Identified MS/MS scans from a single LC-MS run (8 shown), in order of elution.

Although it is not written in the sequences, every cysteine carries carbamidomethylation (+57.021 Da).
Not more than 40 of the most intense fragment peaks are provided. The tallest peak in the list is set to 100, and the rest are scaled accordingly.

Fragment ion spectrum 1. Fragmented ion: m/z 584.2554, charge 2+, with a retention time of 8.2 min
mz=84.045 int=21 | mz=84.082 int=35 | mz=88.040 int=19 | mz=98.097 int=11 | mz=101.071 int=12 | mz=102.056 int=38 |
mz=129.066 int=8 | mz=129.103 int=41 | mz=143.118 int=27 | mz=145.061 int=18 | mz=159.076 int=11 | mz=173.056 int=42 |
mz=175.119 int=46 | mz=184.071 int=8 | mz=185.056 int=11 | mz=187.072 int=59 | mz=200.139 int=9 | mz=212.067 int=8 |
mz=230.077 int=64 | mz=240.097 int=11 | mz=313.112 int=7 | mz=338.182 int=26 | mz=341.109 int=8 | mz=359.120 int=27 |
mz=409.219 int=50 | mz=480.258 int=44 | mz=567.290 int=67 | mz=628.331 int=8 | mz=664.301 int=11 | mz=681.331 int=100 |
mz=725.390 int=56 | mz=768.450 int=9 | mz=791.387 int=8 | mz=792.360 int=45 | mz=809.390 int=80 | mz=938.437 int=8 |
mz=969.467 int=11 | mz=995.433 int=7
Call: DGGEQNSAAYR, 0.99
Mods: none
Elemental formula: C46H70N16O20
Theoretical neutral mass: 1166.4952 Da
Mass error: +0.9 ppm
Order not fixed by the main ion series: D1-G2
Assigned peaks:
681.331 → y6
809.390 → y7
567.290 → y5
230.077 → b3
187.072 → internal GE
409.219 → y3
175.119 → y1
792.360 → y7-17
480.258 → y4
173.056 → b2
102.056 → immonium E
359.120 → b4
338.182 → y2
84.045 → immonium E-18
88.040 → a1
145.061 → a2
101.071 → immonium Q
159.076 → internal SA
664.301 → y6-17
938.437 → y8
341.109 → b4-18
791.387 → y7-18
212.067 → b3-18

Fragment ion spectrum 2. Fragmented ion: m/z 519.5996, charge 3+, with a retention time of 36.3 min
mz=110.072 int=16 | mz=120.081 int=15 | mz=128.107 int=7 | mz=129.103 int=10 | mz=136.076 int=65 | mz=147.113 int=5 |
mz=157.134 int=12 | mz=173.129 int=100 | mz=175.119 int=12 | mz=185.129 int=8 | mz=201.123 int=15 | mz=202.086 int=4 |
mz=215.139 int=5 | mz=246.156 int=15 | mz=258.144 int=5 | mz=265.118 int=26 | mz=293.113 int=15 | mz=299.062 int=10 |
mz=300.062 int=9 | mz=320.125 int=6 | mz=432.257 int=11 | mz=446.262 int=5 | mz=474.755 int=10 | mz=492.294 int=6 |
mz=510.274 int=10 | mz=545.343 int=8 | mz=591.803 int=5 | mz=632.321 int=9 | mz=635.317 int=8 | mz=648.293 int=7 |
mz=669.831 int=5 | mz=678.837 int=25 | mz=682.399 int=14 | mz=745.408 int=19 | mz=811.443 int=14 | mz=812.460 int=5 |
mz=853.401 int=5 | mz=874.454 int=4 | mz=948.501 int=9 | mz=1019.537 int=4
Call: SISSYAHEHLGLSR, 0.99
Mods: none
Elemental formula: C67H105N21O22
Theoretical neutral mass: 1555.7743 Da
Mass error: +1.7 ppm
Order not fixed by the main ion series: S1-I2, G11-S13
Assigned peaks:
173.129 → a2
136.076 → immonium Y
678.837 → y12(2+)
110.072 → immonium H
201.123 → b2
682.399 → y6
811.443 → y7
175.119 → y1
432.257 → y4
474.755 → y8(2+)
510.274 → y9(2+)
948.501 → y8
635.317 → y11(2+)
545.343 → y5
591.803 → y10(2+)
669.831 → y12-18(2+)
258.144 → internal GLS
1019.537 → y9

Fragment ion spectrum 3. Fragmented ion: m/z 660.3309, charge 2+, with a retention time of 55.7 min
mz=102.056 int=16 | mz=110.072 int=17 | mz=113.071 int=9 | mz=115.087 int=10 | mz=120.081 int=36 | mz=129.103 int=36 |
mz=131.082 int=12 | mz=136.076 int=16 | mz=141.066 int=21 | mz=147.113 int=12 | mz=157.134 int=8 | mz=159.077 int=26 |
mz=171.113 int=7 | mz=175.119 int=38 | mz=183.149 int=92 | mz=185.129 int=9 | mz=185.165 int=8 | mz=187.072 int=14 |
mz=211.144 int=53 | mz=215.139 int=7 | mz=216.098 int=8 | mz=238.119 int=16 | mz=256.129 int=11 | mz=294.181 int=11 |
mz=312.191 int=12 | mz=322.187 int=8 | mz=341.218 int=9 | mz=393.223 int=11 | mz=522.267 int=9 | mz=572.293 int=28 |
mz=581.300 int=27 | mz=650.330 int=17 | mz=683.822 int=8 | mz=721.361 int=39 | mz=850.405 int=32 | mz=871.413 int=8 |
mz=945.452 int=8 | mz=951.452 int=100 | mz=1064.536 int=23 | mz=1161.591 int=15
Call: GTPLTEAQEAFR, 0.99
Mods: none
Elemental formula: C57H90N16O20
Theoretical neutral mass: 1318.6517 Da
Mass error: -3.4 ppm
Order not fixed by the main ion series: G1-T2
Assigned peaks:
951.452 → y8
183.149 → internal PL-28
211.144 → internal PL
721.361 → y6
175.119 → y1
120.081 → immonium F
850.405 → y7
572.293 → y10-18(2+)
581.300 → y10(2+)
159.077 → b2
1064.536 → y9
141.066 → b2-18
650.330 → y5
238.119 → b3-18
102.056 → immonium E
1161.591 → y10
312.191 → internal TPL
131.082 → a2
393.223 → y3
294.181 → internal TPL-18
256.129 → b3
522.267 → y4
322.187 → y2
215.139 → internal LT

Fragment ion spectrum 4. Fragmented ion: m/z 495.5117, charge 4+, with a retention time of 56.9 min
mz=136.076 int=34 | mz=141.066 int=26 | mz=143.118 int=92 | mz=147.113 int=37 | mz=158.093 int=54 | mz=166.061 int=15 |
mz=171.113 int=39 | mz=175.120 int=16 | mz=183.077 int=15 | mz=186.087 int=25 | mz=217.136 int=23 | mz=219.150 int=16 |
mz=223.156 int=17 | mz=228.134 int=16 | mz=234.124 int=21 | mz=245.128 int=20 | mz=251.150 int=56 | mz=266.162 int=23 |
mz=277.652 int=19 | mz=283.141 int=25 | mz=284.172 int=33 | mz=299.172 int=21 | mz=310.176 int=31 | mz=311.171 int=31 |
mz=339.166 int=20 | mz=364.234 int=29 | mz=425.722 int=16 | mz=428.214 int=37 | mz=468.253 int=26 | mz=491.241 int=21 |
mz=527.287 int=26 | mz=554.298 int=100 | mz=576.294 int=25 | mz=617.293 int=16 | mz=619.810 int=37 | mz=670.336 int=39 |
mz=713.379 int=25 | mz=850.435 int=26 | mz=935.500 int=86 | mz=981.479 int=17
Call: AVEAGVITSGIMHACVVHK, 0.99
Mods: only the fixed ones
Elemental formula: C85H143N25O25S2
Theoretical neutral mass: 1978.0128 Da
Mass error: +2.5 ppm
Order not fixed by the main ion series: A1-V2, E3-G5, G10-I11, A14-V17
Assigned peaks:
143.118 → a2
171.113 → b2
670.336 → y12(2+)
147.113 → y1
619.810 → y11(2+)
428.214 → b5
284.172 → y2
850.435 → y7
527.287 → b6
713.379 → y6
576.294 → y10(2+)
266.162 → y2-18
491.241 → y8(2+)
981.479 → y8
228.134 → internal AGV
425.722 → y7(2+)

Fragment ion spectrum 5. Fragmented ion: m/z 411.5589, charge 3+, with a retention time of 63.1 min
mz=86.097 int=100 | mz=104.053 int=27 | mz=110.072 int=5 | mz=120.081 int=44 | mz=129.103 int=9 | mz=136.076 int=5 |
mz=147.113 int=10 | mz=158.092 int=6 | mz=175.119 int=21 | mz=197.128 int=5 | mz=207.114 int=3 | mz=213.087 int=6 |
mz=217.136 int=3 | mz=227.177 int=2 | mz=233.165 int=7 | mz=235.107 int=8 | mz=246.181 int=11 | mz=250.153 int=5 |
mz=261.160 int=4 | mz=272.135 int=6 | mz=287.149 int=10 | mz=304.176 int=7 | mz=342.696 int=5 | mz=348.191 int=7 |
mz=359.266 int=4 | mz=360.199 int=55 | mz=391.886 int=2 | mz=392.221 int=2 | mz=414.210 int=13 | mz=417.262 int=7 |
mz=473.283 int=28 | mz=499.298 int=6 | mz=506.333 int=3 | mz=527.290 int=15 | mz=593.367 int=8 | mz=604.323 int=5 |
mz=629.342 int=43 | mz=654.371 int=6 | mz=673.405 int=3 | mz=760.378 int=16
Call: FRIPDMLANR, 0.99
Mods: none
Elemental formula: C54H89N17O14S
Theoretical neutral mass: 1231.6496 Da
Mass error: +4.3 ppm
Order not fixed by the main ion series: F1-R2, P4-D5, A8-N9
Assigned peaks:
86.097 → immonium L/I
360.199 → y3
120.081 → immonium F
629.342 → b5
473.283 → y4
104.053 → immonium M
175.119 → y1
760.378 → b6
287.149 → b2-17
417.262 → b3
304.176 → b2
158.092 → y1-17
213.087 → internal PD
272.135 → y2-17
604.323 → y5
Probable co-eluting peptide: QREILSFIVK/3 at m/z 411.58, with y1 147.113, y2 246.181, y3 359.266, b3 414.210, y4 506.333, b4 527.290, y5 593.367

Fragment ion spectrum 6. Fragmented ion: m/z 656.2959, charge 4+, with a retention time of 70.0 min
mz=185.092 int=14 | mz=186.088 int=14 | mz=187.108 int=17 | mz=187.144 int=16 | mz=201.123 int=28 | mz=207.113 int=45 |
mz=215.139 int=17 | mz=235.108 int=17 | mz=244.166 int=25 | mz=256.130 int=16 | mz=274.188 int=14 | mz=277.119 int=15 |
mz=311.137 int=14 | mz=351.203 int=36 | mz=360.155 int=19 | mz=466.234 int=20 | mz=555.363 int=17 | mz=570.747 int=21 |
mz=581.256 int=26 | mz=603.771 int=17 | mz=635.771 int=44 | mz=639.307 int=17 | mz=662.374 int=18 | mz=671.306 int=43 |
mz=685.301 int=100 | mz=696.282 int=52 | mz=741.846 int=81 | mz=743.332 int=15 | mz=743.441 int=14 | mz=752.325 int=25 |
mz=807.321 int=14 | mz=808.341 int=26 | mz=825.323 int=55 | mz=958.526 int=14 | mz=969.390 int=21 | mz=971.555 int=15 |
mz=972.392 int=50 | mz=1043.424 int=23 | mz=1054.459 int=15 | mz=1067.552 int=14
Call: SPAYM[+15.9949]EHHPFGVIPAFEDDDGFK, 0.99
Mods: oxidation on M5
Elemental formula: C120H164N28O37S
Theoretical neutral mass: 2621.1533 Da
Mass error: +0.5 ppm
Order not fixed by the main ion series: S1-P2, Y4-H8, P9-G11, G21-K23
Assigned peaks:
685.301 → b12(2+)
741.846 → b13(2+)
825.323 → y7
696.282 → y6
972.392 → y8
207.113 → internal AY-28
635.771 → b11(2+)
351.203 → y3
581.256 → y5
1043.424 → y9
969.390 → b8
570.747 → y10(2+)
466.234 → y4
235.108 → internal AY
256.130 → b3
277.119 → internal FE
807.321 → y7-18
185.092 → b2

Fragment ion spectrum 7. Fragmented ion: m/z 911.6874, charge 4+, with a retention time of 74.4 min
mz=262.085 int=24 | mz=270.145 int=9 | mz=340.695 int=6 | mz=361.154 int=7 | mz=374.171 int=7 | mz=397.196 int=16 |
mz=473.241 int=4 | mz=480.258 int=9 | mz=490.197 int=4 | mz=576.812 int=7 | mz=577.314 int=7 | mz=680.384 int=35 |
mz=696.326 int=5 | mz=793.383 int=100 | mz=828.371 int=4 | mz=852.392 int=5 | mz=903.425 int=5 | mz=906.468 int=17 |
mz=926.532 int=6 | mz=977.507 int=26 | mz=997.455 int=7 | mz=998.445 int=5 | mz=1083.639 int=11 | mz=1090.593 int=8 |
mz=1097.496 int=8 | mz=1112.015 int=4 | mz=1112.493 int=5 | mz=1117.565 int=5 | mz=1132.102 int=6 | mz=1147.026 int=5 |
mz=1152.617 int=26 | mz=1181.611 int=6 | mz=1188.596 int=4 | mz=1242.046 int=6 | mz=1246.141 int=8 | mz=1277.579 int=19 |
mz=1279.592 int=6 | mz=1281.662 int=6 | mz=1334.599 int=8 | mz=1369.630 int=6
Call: TCVEAMAATQGHTQSLHTNSLDEAIALPTDFSAR, 0.90
Mods: only the fixed ones
Elemental formula: C152H243N45O55S2
Theoretical neutral mass: 3642.7043 Da
Mass error: +4.5 ppm
Order not fixed by the main ion series: T1-C2, A5-E23, T29-D30, F31-R34
Assigned peaks:
793.383 → y7
977.507 → y9
262.085 → b2
1277.579 → b24(2+)
906.468 → y8
397.196 → y7(2+)
480.258 → y4
1090.593 → y10
361.154 → b3
1242.046 → b23(2+)
1369.630 → b26(2+)
696.326 → y6
490.197 → b4
828.371 → b23(3+)
Probable co-eluting peptide: FLRPGQGTLIPHKIEVCCVGVEPEFVPSIAHR/4 at m/z 911.48, with y6 680.384, b10 1083.639, y10 1152.617, y11 1281.662

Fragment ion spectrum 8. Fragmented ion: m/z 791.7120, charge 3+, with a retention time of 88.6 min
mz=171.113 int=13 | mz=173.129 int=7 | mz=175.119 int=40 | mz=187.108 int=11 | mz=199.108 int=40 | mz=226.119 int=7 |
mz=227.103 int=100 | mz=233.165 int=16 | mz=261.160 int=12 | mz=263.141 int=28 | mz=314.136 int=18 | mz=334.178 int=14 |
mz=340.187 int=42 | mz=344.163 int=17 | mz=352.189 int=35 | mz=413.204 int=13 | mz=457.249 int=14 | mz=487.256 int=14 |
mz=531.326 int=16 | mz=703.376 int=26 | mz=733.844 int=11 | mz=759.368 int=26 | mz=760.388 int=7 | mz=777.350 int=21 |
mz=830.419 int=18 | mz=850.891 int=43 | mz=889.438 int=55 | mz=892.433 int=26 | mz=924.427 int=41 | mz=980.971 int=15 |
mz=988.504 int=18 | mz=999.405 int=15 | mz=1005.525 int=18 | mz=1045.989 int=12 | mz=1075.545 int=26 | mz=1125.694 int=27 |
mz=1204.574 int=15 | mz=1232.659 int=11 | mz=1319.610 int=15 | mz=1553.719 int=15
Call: VSPEIFFSFDESVGEGDKIDR, 0.99
Mods: none
Elemental formula: C106H157N25O37
Theoretical neutral mass: 2372.1172 Da
Mass error: -1.3 ppm
Order not fixed by the main ion series: V1-S2, P3-E4, G14-E15, G16-D17, K18-D20
Assigned peaks:
227.103 → internal PE
889.438 → y8
850.891 → y15(2+)
340.187 → internal PEI
924.427 → y16(2+)
199.108 → internal PE-28
175.119 → y1
352.189 → y6(2+)
1075.545 → y10
703.376 → y6
314.136 → internal SPE
988.504 → y9
531.326 → y4
233.165 → internal IF-28
1319.610 → y12
980.971 → y17(2+)
1553.719 → y14
1204.574 → y11
487.256 → internal PEIF
413.204 → b4
261.160 → internal IF
733.844 → y13(2+)
187.108 → b2

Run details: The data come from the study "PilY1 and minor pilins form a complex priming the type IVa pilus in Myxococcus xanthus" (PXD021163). The biological source of the sample is Myxococcus xanthus DK 1622. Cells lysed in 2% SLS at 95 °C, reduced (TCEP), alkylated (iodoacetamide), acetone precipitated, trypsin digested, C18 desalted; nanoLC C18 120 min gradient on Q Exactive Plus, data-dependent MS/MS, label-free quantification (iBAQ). Recorded for this sample: strain: DK1622 derivative. Protein digestion was performed with trypsin.